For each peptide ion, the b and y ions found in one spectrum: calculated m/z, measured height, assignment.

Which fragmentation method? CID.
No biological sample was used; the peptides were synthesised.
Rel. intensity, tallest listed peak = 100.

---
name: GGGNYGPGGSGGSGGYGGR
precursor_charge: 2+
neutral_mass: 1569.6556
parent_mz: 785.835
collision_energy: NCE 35
peakList:
- [1339.530, 1, "b17"]
- [1285.556, 6, "y15"]
- [1282.508, 4, "b16"]
- [1122.492, 91, "y14"]
- [1065.471, 100, "y13"]
- [1062.424, 2, "b14"]
- [1005.402, 3, "b13"]
- [968.418, 6, "y12"]
- [918.370, 1, "b12"]
- [911.397, 19, "y11"]
- [861.349, 1, "b11"]
- [854.375, 24, "y10"]
- [804.327, 2, "b10"]
- [767.343, 57, "y9"]
- [757.324, 4, "y18 2+"]
- [728.814, 10, "y17 2+"]
- [717.295, 8, "b9"]
- [710.322, 13, "y8"]
- [700.303, 11, "y16 2+"]
- [660.274, 2, "b8"]
- [653.300, 13, "y7"]
- [643.281, 46, "y15 2+"]
- [603.252, 2, "b7"]
- [566.268, 17, "y6"]
- [561.750, 19, "y14 2+"]
- [533.239, 16, "y13 2+"]
- [509.247, 8, "y5"]
- [506.199, 7, "b6"]
- [452.225, 3, "y4"]
- [449.178, 15, "b5"]
- [289.162, 5, "y3"]
- [286.115, 2, "b4"]

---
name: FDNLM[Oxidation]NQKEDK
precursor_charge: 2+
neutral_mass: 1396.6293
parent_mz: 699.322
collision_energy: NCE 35
peakList:
- [1251.531, 13, "b10"]
- [1250.568, 6, "y10"]
- [1136.504, 13, "b9"]
- [1135.541, 8, "y9"]
- [1007.461, 16, "b8"]
- [908.414, 3, "y7"]
- [879.367, 1, "b7"]
- [761.379, 13, "y6"]
- [647.336, 9, "y5"]
- [637.265, 17, "b5"]
- [625.788, 27, "y10 2+"]
- [568.274, 100, "y9 2+"]
- [519.277, 2, "y4"]
- [511.253, 15, "y8 2+"]
- [504.234, 3, "b8 2+"]
- [490.230, 4, "b4"]
- [454.711, 6, "y7 2+"]
- [391.182, 10, "y3"]
- [381.193, 2, "y6 2+"]
- [377.146, 1, "b3"]
- [263.103, 9, "b2"]
- [262.140, 14, "y2"]

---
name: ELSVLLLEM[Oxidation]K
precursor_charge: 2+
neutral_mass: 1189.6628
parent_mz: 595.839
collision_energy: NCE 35
peakList:
- [1061.627, 5, "y9"]
- [1044.565, 16, "b9"]
- [948.543, 52, "y8"]
- [897.529, 2, "b8"]
- [861.511, 9, "y7"]
- [768.487, 15, "b7"]
- [762.443, 63, "y6"]
- [655.403, 13, "b6"]
- [649.359, 66, "y5"]
- [542.318, 26, "b5"]
- [536.275, 100, "y4"]
- [531.317, 27, "y9 2+"]
- [474.775, 19, "y8 2+"]
- [431.259, 19, "y7 2+"]
- [429.234, 16, "b4"]
- [423.191, 51, "y3"]
- [381.725, 4, "y6 2+"]
- [330.166, 3, "b3"]
- [325.183, 3, "y5 2+"]
- [294.148, 10, "y2"]
- [243.134, 38, "b2"]

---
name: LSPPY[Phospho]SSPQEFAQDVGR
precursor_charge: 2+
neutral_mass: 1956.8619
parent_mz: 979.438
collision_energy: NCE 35
peakList:
- [1233.586, 1, "y11"]
- [1146.554, 3, "y10"]
- [922.896, 1, "y16 2+"]
- [879.380, 100, "y15 2+"]
- [830.854, 1, "y14 2+"]
- [792.400, 1, "y7"]
- [645.331, 1, "y6"]

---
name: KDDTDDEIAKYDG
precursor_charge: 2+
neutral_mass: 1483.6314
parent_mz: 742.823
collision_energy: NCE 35
peakList:
- [1131.516, 30, "b10"]
- [1003.421, 40, "b9"]
- [932.384, 30, "b8"]
- [910.415, 10, "y8"]
- [705.307, 80, "b12 2+"]
- [690.258, 20, "b6"]
- [647.794, 20, "b11 2+"]
- [566.262, 100, "b10 2+"]
- [553.262, 20, "y5"]
- [513.225, 10, "y9 2+"]
- [482.225, 20, "y4"]
- [466.696, 20, "b8 2+"]
- [455.711, 10, "y8 2+"]
- [410.154, 40, "b7 2+"]
- [359.156, 10, "b3"]

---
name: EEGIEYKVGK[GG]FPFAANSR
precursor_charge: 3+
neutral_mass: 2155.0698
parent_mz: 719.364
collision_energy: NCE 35
peakList:
- [1394.695, 4, "b11"]
- [1247.627, 2, "b10"]
- [1005.489, 3, "b9"]
- [949.500, 13, "y16 2+"]
- [948.467, 5, "b8"]
- [920.989, 5, "y15 2+"]
- [909.458, 19, "y8"]
- [864.447, 25, "y14 2+"]
- [855.430, 2, "b14 2+"]
- [849.399, 1, "b7"]
- [819.912, 5, "b13 2+"]
- [799.926, 19, "y13 2+"]
- [762.389, 100, "y7"]
- [746.378, 2, "b12 2+"]
- [697.851, 34, "b11 2+"]
- [665.337, 13, "y6"]
- [654.346, 9, "y11 2+"]
- [624.317, 6, "b10 2+"]
- [604.812, 11, "y10 2+"]
- [576.301, 7, "y9 2+"]
- [558.241, 2, "b5"]
- [518.268, 19, "y5"]
- [455.233, 14, "y8 2+"]
- [447.231, 15, "y4"]
- [429.198, 4, "b4"]
- [381.698, 44, "y7 2+"]
- [376.194, 3, "y3"]
- [316.114, 2, "b3"]
- [262.151, 1, "y2"]
- [259.092, 2, "b2"]

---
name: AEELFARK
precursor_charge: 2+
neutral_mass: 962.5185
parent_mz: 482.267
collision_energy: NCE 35
peakList:
- [817.420, 4, "b7"]
- [763.446, 75, "y6"]
- [661.319, 16, "b6"]
- [634.404, 64, "y5"]
- [521.319, 72, "y4"]
- [446.748, 27, "y7 2+"]
- [443.214, 19, "b4"]
- [409.214, 31, "b7 2+"]
- [382.227, 100, "y6 2+"]
- [374.251, 4, "y3"]
- [330.130, 33, "b3"]
- [317.705, 8, "y5 2+"]
- [303.214, 11, "y2"]
- [201.087, 64, "b2"]

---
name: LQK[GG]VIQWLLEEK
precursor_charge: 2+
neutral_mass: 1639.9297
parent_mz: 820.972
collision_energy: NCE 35
peakList:
- [1494.832, 6, "b11"]
- [1399.794, 25, "y10"]
- [1365.789, 19, "b10"]
- [1236.746, 38, "b9"]
- [1157.656, 63, "y9"]
- [1123.662, 32, "b8"]
- [1058.588, 72, "y8"]
- [1010.578, 13, "b7"]
- [945.504, 51, "y7"]
- [764.430, 50, "y11 2+"]
- [747.919, 4, "b11 2+"]
- [700.401, 100, "y10 2+"]
- [696.440, 27, "b5"]
- [683.398, 2, "b10 2+"]
- [631.366, 23, "y5"]
- [618.877, 2, "b9 2+"]
- [583.356, 31, "b4"]
- [562.335, 3, "b8 2+"]
- [518.282, 38, "y4"]
- [484.288, 40, "b3"]
- [473.256, 3, "y7 2+"]
- [409.226, 2, "y6 2+"]
- [405.198, 18, "y3"]
- [276.155, 12, "y2"]
- [242.150, 3, "b2"]

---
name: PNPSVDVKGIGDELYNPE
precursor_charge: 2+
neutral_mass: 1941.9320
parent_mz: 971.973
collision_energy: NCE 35
peakList:
- [1731.844, 7, "y16"]
- [1698.833, 23, "b16"]
- [1584.790, 18, "b15"]
- [1547.759, 3, "y14"]
- [1448.690, 10, "y13"]
- [1421.727, 9, "b14"]
- [1333.663, 22, "y12"]
- [1308.643, 9, "b13"]
- [1234.595, 13, "y11"]
- [1179.600, 14, "b12"]
- [1106.500, 19, "y10"]
- [1064.573, 8, "b11"]
- [1049.479, 8, "y9"]
- [1007.552, 24, "b10"]
- [936.395, 24, "y8"]
- [923.447, 8, "y17 2+"]
- [898.447, 47, "b17 2+"]
- [894.468, 9, "b9"]
- [879.373, 11, "y7"]
- [866.425, 66, "y16 2+"]
- [849.920, 100, "b16 2+"]
- [837.446, 17, "b8"]
- [817.899, 7, "y15 2+"]
- [792.899, 11, "b15 2+"]
- [774.383, 5, "y14 2+"]
- [764.346, 5, "y6"]
- [724.849, 2, "y13 2+"]
- [711.367, 4, "b14 2+"]
- [709.352, 9, "b7"]
- [667.335, 2, "y12 2+"]
- [654.825, 2, "b13 2+"]
- [635.304, 4, "y5"]
- [617.801, 4, "y11 2+"]
- [610.283, 19, "b6"]
- [590.304, 3, "b12 2+"]
- [532.790, 3, "b11 2+"]
- [522.219, 6, "y4"]
- [495.256, 4, "b5"]
- [359.156, 7, "y3"]